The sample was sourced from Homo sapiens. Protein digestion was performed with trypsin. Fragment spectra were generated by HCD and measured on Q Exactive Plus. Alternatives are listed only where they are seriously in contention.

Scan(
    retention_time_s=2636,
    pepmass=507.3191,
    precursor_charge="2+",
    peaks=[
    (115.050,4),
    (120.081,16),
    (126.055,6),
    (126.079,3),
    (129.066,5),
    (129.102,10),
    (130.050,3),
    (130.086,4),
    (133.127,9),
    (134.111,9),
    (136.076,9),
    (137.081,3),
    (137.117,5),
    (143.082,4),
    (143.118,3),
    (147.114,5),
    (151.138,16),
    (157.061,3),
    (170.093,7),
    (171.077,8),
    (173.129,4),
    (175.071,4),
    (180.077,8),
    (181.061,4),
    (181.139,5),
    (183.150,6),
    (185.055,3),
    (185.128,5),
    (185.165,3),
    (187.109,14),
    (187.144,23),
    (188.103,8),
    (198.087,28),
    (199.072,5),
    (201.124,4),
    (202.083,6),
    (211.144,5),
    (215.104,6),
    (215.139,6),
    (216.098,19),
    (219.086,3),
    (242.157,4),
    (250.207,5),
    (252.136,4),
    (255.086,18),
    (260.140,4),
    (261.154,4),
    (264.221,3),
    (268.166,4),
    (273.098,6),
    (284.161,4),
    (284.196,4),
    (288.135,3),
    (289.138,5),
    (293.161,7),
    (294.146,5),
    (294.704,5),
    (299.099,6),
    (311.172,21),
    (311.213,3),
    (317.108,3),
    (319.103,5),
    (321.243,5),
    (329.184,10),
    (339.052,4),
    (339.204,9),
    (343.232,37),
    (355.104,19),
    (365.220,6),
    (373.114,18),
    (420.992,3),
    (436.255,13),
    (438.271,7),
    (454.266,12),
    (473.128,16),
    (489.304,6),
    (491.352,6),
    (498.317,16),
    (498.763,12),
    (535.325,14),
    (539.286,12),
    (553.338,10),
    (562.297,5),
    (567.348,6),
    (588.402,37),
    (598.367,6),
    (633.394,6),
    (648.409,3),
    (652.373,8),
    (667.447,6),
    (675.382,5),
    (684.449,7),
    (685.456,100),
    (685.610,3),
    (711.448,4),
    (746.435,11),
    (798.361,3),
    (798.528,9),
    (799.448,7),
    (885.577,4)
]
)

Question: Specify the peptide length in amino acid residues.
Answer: Residue count: 10.

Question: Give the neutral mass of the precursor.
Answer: 1012.624 Da; that is (m/z − 1.00728) times 2.

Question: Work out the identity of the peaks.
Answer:
151.138	y1
250.207	y2
321.243	y3
491.352	y5
588.402	y6
294.704	y6²⁺
685.456	y7
343.232	y7²⁺
885.577	y9
216.098	b2
329.184	b3
133.127	y1-H2O
134.111	y1-NH3
198.087	b2-H2O
199.072	b2-NH3
311.172	b3-H2O
562.297	b6-H2O
675.382	b7-H2O
188.103	a2
498.317	prec-H2O²⁺
252.136	internal PPG
268.166	internal PGL
284.196	internal LAV
339.204	internal PGLA
365.220	internal LPPG
436.255	internal PPGLA
438.271	internal PGLAV
535.325	internal PPGLAV

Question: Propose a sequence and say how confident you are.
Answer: QSLPPGLAVK[Label:2H(4)] - 99%

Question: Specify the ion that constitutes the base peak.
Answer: Ion: y7. m/z: 685.456. Corresponds to the last 7 residues (PPGLAVK), charge 1+.

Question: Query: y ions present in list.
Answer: y1, y2, y3, y5, y6, y7 and y9.